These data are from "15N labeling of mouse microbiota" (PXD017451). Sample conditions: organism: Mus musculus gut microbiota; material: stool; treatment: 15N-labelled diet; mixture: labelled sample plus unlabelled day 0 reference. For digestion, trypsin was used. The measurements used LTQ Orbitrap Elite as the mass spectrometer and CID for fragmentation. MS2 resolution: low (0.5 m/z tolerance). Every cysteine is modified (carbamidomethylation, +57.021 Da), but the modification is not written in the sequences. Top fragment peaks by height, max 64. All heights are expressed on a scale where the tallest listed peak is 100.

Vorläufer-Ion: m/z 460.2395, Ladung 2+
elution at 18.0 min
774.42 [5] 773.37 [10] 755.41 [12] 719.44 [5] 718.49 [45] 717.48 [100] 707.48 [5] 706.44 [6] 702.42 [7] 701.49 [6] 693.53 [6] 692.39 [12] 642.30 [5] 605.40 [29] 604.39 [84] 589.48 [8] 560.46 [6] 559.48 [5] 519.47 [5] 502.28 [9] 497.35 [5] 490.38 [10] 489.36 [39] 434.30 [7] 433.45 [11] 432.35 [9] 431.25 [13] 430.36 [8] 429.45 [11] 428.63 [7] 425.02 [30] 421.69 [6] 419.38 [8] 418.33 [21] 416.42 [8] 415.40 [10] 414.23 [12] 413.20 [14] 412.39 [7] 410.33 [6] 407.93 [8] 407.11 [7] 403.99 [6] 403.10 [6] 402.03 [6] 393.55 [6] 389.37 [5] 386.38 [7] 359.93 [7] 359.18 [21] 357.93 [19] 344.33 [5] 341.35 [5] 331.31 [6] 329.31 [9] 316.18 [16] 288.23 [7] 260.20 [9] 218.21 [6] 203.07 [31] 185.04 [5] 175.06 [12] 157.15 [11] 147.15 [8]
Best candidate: SDLDASAIK
How sure: confident
Mods: none | Molecular formula: C38H66N10O16 | Error: -1.5 ppm | Share of listed intensity explained: 62% | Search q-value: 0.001 | Precursor neutral mass: 918.464 Da | Peptide ends: one end was not made by the enzyme | Residues whose order the peaks leave open: S1-D2
Marked peaks: y7 (717.48), y6 (604.39), y7 isotope (718.49), y5 (489.36), b2 (203.07), y6 isotope (605.40), y7 2+ (359.18), y4 (418.33), b3 (316.18), b4-H2O (413.20), b4 (431.25), b8-H2O (755.41), a2 (175.06), y5 isotope (490.38), b8 (773.37), y2 (260.20), b5 (502.28), y1 (147.15), y4 isotope (419.38), a3 (288.23), y3 (331.31), b2-H2O (185.04), b8 isotope (774.42), b7-H2O (642.30)